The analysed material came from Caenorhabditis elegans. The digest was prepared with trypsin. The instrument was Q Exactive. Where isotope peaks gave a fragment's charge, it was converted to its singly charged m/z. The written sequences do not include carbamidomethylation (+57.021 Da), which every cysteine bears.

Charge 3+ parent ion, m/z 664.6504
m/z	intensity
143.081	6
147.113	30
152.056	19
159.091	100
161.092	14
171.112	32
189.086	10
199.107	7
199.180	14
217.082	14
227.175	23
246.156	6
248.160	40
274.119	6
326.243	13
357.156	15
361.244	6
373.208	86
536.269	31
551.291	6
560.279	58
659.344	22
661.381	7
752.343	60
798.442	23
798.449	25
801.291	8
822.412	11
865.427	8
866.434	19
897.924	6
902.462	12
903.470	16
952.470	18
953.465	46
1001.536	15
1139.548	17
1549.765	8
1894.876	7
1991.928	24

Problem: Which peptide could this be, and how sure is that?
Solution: {"PTDENEDFFVHQTAITK": "99%"}

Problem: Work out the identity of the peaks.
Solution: [(147.11, "y1"), (248.16, "y2"), (361.24, "y3"), (661.38, "y6"), (798.45, "y7"), (1549.77, "y13"), (1894.88, "y16"), (199.11, "b2"), (801.29, "b7"), (171.11, "a2"), (1991.93, "prec")]

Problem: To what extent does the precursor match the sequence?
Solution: Theoretical m/z = 664.6497, thus error = +1.1 ppm.

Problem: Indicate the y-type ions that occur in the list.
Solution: y1, y2, y3, y6, y7, y13 and y16.